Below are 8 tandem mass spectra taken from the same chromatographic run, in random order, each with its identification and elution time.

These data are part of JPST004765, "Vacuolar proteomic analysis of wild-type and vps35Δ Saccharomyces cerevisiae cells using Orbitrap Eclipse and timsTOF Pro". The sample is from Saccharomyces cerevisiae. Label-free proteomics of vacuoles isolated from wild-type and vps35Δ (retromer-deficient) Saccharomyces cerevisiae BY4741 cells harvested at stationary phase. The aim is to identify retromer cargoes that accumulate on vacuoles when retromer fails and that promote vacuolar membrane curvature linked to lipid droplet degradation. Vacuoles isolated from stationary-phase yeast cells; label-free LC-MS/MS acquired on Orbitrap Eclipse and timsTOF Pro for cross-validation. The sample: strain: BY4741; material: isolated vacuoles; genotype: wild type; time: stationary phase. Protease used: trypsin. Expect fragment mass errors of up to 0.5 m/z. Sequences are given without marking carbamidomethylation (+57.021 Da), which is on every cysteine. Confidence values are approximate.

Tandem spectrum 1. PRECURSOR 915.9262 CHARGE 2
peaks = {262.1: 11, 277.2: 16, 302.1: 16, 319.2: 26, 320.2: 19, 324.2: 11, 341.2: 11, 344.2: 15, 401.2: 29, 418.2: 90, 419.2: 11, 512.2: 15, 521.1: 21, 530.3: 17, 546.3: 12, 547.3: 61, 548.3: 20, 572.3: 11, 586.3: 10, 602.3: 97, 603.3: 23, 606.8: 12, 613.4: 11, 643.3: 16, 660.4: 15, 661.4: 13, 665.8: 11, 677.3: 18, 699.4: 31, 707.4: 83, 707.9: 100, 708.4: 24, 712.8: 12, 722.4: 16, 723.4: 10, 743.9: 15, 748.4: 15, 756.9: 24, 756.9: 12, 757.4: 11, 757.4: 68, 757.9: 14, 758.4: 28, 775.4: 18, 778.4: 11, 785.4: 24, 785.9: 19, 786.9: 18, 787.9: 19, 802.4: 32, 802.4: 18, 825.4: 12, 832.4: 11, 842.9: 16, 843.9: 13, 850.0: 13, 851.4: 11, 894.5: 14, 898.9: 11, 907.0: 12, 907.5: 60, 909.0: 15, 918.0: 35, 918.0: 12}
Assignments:
262.1 → y2
319.2 → y3
418.2 → y4
547.3 → y5
660.4 → y6
602.3 → b5
699.4 → b6
707.4 → b12(2+)
302.1 → y3-NH3
401.2 → y4-NH3
530.3 → y5-NH3
324.2 → b3-H2O
778.4 → b7-H2O
907.0 → parent-H2O(2+)
419.2 → y4 M+1
548.3 → y5 M+1
603.3 → b5 M+1
Top hit: FGHPYPPNNFIEVGNE (prob. 99%)
Eluted at 18.0 min

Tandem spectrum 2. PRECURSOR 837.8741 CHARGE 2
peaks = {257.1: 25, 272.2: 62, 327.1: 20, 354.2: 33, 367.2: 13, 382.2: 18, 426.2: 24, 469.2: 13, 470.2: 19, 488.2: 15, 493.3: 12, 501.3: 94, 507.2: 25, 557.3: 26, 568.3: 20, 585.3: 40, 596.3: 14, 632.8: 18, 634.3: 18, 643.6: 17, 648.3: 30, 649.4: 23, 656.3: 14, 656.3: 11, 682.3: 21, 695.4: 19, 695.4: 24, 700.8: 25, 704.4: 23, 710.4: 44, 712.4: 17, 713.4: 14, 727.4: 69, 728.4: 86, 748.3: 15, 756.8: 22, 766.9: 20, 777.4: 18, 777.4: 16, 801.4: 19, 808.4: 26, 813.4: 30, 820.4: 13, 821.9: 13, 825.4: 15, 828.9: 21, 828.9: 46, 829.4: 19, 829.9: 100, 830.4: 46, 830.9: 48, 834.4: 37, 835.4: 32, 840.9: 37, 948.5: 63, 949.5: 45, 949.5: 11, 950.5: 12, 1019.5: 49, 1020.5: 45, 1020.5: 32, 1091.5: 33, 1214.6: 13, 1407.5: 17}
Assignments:
272.2 → y2
501.3 → y4
648.3 → y5
777.4 → y6
834.4 → y7
948.5 → y9
1019.5 → y10
766.9 → y15(2+)
585.3 → b6
656.3 → b7
727.4 → b8
568.3 → b6-NH3
710.4 → b8-NH3
557.3 → a6
813.4 → a10
828.9 → parent-H2O(2+)
949.5 → y9 M+1
Top hit: AAVDNNAAGGGEFNDPR (prob. 99%)
Eluted at 9.9 min

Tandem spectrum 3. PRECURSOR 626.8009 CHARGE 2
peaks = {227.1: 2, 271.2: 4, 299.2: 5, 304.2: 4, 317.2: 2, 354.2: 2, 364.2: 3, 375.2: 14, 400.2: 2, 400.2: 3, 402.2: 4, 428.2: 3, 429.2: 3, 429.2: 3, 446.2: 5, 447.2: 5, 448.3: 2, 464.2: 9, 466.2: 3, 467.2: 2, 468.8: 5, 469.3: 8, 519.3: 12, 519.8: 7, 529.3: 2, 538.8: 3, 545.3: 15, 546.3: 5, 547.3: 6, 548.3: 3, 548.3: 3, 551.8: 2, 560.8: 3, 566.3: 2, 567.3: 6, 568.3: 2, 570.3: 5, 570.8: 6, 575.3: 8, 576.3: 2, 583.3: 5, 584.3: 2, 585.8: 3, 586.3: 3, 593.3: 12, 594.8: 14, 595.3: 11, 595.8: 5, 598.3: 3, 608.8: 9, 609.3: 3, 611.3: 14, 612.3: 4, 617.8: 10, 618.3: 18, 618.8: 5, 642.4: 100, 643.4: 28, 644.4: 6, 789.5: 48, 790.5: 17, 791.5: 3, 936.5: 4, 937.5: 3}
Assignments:
304.2 → y2
375.2 → y3
545.3 → y5
642.4 → y6
789.5 → y7
936.5 → y8
519.3 → y9(2+)
317.2 → b4
464.2 → b5
611.3 → b6
299.2 → b4-H2O
446.2 → b5-H2O
593.3 → b6-H2O
583.3 → a6
617.8 → parent-H2O(2+)
546.3 → y5 M+1
612.3 → b6 M+1
643.4 → y6 M+1
790.5 → y7 M+1
Top hit: GGTTM[Oxidation]FPGIAER (prob. 99%)
Eluted at 14.1 min

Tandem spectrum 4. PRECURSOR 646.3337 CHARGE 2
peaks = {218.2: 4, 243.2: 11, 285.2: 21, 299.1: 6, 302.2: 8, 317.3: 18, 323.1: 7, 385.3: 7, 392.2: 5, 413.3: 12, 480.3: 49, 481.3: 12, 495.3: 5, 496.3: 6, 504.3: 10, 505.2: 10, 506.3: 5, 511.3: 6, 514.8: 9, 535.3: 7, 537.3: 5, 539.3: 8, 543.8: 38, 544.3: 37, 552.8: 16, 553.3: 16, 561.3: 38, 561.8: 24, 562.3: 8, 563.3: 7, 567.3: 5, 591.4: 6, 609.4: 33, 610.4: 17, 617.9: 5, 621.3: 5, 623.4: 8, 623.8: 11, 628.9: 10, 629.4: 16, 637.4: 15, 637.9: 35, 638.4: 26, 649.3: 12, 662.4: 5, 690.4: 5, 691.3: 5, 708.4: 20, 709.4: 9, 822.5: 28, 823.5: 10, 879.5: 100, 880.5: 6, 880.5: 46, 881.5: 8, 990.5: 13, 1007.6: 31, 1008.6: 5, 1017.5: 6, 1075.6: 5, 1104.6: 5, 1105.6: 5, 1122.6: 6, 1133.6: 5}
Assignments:
218.2 → y2
317.3 → y3
480.3 → y4
609.4 → y5
708.4 → y6
822.5 → y7
879.5 → y8
1007.6 → y9
504.3 → y9(2+)
561.3 → y10(2+)
617.9 → y11(2+)
285.2 → b3
413.3 → b4
299.1 → y3-H2O
591.4 → y5-H2O
690.4 → y6-H2O
691.3 → y6-NH3
990.5 → y9-NH3
495.3 → y9-H2O(2+)
1104.6 → y10-NH3
567.3 → b6-NH3
385.3 → a4
637.4 → parent-H2O(2+)
481.3 → y4 M+1
610.4 → y5 M+1
709.4 → y6 M+1
823.5 → y7 M+1
880.5 → y8 M+1
1008.6 → y9 M+1
Top hit: GLNQGNVEYVAK (prob. 99%)
Eluted at 11.0 min

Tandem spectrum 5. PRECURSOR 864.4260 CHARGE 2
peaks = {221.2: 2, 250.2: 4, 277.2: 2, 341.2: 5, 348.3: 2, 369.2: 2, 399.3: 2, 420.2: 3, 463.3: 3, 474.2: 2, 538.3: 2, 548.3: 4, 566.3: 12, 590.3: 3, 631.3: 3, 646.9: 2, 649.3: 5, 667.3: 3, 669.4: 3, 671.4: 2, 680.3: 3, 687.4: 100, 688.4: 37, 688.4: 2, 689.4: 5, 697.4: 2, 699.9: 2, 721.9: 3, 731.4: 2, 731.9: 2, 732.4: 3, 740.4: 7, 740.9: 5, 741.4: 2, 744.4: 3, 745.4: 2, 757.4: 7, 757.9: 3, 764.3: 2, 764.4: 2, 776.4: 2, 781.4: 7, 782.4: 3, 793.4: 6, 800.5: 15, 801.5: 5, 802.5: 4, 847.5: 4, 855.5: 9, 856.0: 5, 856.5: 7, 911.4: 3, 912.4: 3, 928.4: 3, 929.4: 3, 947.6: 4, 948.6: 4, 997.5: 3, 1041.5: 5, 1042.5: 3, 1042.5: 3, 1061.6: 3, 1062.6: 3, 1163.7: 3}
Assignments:
590.3 → y5
687.4 → y6
800.5 → y7
947.6 → y8
1061.6 → y9
740.4 → y13(2+)
566.3 → b5
667.3 → b6
781.4 → b7
928.4 → b8
1041.5 → b9
669.4 → y6-H2O
548.3 → b5-H2O
649.3 → b6-H2O
764.4 → b7-NH3
911.4 → b8-NH3
221.2 → a2
538.3 → a5
855.5 → parent-H2O(2+)
688.4 → y6 M+1
801.5 → y7 M+1
1042.5 → b9 M+1
1062.6 → y9 M+1
Top hit: TFSTETNFIPQDISK (prob. 99%)
Eluted at 17.8 min

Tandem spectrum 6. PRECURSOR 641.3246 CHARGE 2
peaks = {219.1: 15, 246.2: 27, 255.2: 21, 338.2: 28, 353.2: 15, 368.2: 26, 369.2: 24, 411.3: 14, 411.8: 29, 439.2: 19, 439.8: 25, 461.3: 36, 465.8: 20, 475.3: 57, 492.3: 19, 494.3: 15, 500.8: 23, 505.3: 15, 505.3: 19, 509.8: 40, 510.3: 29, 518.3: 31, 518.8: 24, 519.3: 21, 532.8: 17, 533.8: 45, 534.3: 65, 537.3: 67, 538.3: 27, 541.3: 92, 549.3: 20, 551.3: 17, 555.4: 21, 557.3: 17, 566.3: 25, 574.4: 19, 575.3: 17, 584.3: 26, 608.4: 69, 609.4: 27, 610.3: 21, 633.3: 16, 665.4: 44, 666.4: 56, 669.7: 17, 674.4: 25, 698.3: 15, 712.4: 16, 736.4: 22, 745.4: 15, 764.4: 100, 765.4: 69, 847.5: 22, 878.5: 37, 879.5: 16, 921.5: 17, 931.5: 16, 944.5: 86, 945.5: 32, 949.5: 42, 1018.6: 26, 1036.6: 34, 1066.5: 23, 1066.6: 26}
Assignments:
246.2 → y2
461.3 → y5
518.3 → y6
674.4 → y8
745.4 → y9
537.3 → b5
608.4 → b6
665.4 → b7
764.4 → b8
878.5 → b10
949.5 → b11
475.3 → b11(2+)
1036.6 → b12
931.5 → b11-H2O
1018.6 → b12-H2O
736.4 → a8
921.5 → a11
538.3 → b5 M+1
609.4 → b6 M+1
879.5 → b10 M+1
Top hit: HSNVVAGVGGASLN (prob. 90%)
Eluted at 12.4 min

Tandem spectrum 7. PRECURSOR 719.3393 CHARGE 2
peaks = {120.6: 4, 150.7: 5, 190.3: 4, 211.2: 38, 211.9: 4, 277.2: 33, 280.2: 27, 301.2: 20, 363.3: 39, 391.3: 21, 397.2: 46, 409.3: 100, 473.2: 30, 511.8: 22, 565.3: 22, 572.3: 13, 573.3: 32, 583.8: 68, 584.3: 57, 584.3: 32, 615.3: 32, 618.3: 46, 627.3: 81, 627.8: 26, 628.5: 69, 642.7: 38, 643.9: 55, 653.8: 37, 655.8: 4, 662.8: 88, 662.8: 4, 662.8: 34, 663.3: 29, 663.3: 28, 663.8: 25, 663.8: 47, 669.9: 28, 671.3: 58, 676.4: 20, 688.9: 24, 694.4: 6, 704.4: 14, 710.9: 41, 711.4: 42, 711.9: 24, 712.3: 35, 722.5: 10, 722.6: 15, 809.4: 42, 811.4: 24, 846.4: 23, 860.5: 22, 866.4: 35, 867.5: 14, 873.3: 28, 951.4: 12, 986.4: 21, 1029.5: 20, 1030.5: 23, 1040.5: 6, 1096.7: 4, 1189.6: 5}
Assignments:
565.3 → y4
694.4 → y5
809.4 → y6
866.4 → y7
1029.5 → y8
583.8 → y9(2+)
627.3 → y10(2+)
662.8 → y11(2+)
409.3 → b4
572.3 → b5
873.3 → b8
676.4 → y5-H2O
391.3 → b4-H2O
867.5 → y7 M+1
Top hit: LASHYGDEYINR (prob. 99%)
Eluted at 12.4 min

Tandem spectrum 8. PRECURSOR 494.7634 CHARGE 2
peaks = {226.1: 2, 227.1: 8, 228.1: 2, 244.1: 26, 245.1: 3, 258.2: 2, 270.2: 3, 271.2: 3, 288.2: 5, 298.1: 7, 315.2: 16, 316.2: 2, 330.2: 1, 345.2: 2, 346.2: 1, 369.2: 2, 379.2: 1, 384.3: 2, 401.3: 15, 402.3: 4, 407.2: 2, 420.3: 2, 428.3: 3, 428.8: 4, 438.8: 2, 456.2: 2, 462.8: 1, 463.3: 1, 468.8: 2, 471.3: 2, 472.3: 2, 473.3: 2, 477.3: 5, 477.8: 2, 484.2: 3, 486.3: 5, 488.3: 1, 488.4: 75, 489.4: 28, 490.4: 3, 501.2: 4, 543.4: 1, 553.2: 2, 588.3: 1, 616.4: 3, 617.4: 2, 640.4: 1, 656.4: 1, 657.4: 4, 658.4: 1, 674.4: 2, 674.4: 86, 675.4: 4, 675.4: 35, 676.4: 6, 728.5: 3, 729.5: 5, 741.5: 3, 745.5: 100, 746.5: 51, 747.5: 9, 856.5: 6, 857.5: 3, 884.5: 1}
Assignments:
288.2 → y2
401.3 → y3
488.4 → y4
674.4 → y5
745.5 → y6
244.1 → b2
315.2 → b3
501.2 → b4
270.2 → y2-H2O
271.2 → y2-NH3
471.3 → y4-NH3
657.4 → y5-NH3
728.5 → y6-NH3
856.5 → y7-NH3
226.1 → b2-H2O
227.1 → b2-NH3
298.1 → b3-NH3
484.2 → b4-NH3
402.3 → y3 M+1
489.4 → y4 M+1
658.4 → y5-NH3 M+1
675.4 → y5 M+1
746.5 → y6 M+1
857.5 → y7-NH3 M+1
Top hit: DQAWSLLR (prob. 99%)
Eluted at 18.8 min